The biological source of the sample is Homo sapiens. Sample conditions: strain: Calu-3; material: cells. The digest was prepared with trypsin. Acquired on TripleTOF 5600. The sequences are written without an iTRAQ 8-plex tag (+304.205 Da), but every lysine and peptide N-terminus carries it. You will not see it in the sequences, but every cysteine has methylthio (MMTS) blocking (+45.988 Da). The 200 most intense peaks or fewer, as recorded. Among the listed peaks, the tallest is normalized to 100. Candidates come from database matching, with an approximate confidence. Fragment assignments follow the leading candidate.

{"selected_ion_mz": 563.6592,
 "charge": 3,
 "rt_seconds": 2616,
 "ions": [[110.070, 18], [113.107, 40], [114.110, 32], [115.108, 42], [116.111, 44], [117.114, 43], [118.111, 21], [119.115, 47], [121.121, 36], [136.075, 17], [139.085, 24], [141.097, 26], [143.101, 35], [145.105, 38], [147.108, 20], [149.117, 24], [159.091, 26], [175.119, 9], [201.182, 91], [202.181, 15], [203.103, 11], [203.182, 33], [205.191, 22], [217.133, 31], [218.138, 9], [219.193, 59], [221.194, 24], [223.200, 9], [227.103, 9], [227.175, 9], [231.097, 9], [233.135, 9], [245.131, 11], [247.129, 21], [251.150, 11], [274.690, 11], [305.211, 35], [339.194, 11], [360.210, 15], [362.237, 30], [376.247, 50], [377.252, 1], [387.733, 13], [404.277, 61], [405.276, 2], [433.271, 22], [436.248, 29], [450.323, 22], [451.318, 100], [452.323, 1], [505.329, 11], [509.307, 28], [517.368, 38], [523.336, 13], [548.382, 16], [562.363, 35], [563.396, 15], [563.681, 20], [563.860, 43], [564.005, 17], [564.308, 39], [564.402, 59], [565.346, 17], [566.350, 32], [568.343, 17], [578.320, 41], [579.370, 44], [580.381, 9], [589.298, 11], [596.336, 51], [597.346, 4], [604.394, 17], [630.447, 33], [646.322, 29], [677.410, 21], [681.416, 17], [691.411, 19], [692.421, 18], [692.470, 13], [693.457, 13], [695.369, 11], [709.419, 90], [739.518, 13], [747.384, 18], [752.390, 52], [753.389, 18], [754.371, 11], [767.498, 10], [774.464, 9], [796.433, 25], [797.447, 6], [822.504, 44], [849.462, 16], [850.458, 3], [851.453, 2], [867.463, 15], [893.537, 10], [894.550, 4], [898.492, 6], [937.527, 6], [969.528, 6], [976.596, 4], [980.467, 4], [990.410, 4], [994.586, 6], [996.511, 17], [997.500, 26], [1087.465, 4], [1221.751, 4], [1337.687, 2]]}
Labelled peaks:
451.318 → y1
709.419 → b4
596.336 → b3
119.115 → reporter
822.504 → b5
116.111 → reporter
117.114 → reporter
115.108 → reporter
578.320 → b3-18
113.107 → reporter
121.121 → reporter
305.211 → tag ion
114.110 → reporter
566.350 → y2
362.237 → b1
509.307 → b2
796.433 → y4
118.111 → reporter
691.411 → b4-18
568.343 → a3
849.462 → y5-18
867.463 → y5
339.194 → y3-18(2+)
893.537 → b6
994.586 → b7
850.458 → y5-18+i
851.453 → y5-18+2i
452.323 → y1+i
Candidates, best first:
#1 GFSLLATEDK (prob. 99%)
Modifications: only the fixed ones
Molecular formula: C62[13C]14H125N17[15N]2O23
Calculated monoisotopic mass: 1687.9606 Da
Intensity explained: 35%
Bonds covered: 9 of 9
Protein match: Poly [ADP-ribose] polymerase 1 (PARP1, P09874)
Protein's organism: Homo sapiens
Neutral mass: 1687.956 Da